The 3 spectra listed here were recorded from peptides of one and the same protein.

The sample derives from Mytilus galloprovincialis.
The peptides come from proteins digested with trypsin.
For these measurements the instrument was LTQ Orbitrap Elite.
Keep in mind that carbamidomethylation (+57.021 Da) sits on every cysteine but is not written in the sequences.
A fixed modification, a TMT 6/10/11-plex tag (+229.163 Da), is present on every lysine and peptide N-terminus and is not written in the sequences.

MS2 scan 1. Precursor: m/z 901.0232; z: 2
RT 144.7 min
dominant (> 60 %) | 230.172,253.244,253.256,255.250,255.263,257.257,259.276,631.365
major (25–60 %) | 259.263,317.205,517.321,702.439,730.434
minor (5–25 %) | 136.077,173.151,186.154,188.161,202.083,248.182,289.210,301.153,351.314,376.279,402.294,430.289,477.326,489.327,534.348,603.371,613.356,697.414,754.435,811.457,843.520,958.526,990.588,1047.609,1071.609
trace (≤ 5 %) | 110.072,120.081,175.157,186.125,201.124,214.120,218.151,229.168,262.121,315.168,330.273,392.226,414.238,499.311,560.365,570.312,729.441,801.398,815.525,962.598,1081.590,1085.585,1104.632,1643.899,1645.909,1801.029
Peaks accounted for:
- 376.279: y1
- 477.326: y2
- 534.348: y3
- 697.414: y4
- 754.435: y5
- 811.457: y6
- 958.526: y7
- 1071.609: y8
- 317.205: b1
- 430.289: b2
- 517.321: b3
- 631.365: b4
- 730.434: b5
- 843.520: b6
- 990.588: b7
- 1047.609: b8
- 1104.632: b9
- 499.311: b3-H2O
- 613.356: b4-H2O
- 289.210: a1
- 402.294: a2
- 489.327: a3
- 603.371: a4
- 702.439: a5
- 815.525: a6
- 962.598: a7
- 1801.029: precursor
- 262.121: internal-FGG
- 301.153: internal-SNV
- 315.168: internal-LSN
- 414.238: internal-LSNV
- 120.081: imm(F)
- 136.077: imm(Y)
- 230.172: whole tag
Leading candidate: SLSNVIFGGYGTK
Confidence: 0.99
Lower-ranked matches: nothing close

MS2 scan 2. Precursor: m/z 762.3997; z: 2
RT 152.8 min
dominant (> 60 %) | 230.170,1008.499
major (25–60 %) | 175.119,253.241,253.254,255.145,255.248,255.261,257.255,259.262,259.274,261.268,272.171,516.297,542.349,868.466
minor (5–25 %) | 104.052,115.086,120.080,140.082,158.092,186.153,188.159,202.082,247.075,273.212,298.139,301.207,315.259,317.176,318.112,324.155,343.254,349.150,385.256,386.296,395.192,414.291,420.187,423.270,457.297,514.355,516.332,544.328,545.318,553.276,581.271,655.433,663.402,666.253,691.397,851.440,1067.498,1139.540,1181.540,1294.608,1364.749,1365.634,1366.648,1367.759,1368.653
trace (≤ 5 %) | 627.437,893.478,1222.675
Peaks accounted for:
- 175.119: y1
- 272.171: y2
- 385.256: y3
- 516.297: y4
- 1067.498: y9
- 1181.540: y10
- 343.254: b1
- 457.297: b2
- 544.328: b3
- 691.397: b4
- 893.478: b6
- 1008.499: b7
- 1139.540: b8
- 158.092: y1-NH3
- 255.145: y2-NH3
- 315.259: a1
- 516.332: a3
- 663.402: a4
- 318.112: internal-AMD
- 349.150: internal-NSF
- 420.187: internal-NSFA
- 104.052: imm(M)
- 120.080: imm(F)
- 230.170: whole tag
Leading candidate: LNSFAMDMIPR
Confidence: 0.99
Lower-ranked matches: nothing close

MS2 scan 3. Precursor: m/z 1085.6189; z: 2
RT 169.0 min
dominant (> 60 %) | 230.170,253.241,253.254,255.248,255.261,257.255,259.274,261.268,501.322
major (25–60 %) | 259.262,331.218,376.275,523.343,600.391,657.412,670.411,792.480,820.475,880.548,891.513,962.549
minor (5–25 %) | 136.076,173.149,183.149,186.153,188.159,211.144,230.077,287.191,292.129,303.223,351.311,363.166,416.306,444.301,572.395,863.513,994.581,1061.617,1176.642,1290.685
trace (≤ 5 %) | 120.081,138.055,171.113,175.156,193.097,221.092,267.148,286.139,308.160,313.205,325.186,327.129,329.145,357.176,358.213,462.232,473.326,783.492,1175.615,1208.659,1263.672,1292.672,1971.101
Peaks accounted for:
- 376.275: y1
- 523.343: y2
- 670.411: y3
- 783.492: y4
- 880.548: y5
- 994.581: y6
- 331.218: b1
- 444.301: b2
- 501.322: b3
- 600.391: b4
- 657.412: b5
- 820.475: b6
- 891.513: b7
- 962.549: b8
- 1061.617: b9
- 1176.642: b10
- 1290.685: b11
- 863.513: y5-NH3
- 303.223: a1
- 416.306: a2
- 473.326: a3
- 572.395: a4
- 792.480: a6
- 171.113: internal-LG
- 183.149: internal-PI-CO
- 193.097: internal-GY-CO
- 211.144: internal-PI
- 221.092: internal-GY
- 230.077: internal-DN
- 286.139: internal-AVD
- 292.129: internal-GYA
- 325.186: internal-NPI
- 327.129: internal-DNP
- 329.145: internal-VDN
- 357.176: internal-AAVD
- 358.213: internal-PIF
- 363.166: internal-GYAA
- 120.081: imm(F)
- 136.076: imm(Y)
- 230.170: whole tag
Leading candidate: TLGVGYAAVDNPIFFK
Confidence: 0.99
Lower-ranked matches: nothing close

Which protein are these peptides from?
NAD(P) transhydrogenase, mitochondrial (MGAL_10B079845, A0A8B6HSX3).

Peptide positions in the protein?
LNSFAMDMIPR (161-171), SLSNVIFGGYGTK (864-876), TLGVGYAAVDNPIFFK (1025-1040).

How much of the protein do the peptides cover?
40/1068 residues (4%).